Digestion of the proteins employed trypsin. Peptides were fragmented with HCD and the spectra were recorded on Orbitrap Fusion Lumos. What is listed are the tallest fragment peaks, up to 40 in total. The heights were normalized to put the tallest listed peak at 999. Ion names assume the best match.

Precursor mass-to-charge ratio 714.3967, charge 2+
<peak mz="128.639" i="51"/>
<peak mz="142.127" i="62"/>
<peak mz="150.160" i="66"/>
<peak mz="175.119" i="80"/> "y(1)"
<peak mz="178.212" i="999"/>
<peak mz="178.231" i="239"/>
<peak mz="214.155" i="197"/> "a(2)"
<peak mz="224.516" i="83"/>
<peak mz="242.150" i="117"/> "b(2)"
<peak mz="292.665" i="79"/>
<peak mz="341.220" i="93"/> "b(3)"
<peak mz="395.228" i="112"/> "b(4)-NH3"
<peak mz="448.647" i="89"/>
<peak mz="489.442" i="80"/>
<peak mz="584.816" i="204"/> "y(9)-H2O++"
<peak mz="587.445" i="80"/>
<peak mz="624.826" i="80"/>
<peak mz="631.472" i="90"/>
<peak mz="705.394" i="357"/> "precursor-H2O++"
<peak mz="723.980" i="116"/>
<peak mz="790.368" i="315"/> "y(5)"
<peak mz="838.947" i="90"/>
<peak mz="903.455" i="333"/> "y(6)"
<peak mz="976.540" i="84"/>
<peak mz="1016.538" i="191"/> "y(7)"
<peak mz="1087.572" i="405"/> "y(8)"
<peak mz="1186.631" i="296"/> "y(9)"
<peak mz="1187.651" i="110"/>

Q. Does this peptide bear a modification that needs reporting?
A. Yes, record a diglycine remnant of ubiquitin on K7.

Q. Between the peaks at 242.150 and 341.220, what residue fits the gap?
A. That is a gap of 99.070, so it matches valine (V) (residue mass 99.068).

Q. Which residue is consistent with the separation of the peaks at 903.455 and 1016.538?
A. The gap equals 113.083 and corresponds to leucine or isoleucine (L/I), which has a residue mass of 113.084.

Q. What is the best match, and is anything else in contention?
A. QLVALLK(gg)DEER [99%]

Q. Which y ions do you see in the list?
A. y1, y5, y6, y7, y8 and y9.

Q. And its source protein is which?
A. Epsin-2 (EPN2, O95208), residues 129 to 139.

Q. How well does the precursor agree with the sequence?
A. The theoretical value, m/z 714.3963, yields a relative error of +0.6 ppm.

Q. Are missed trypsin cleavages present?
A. None were missed.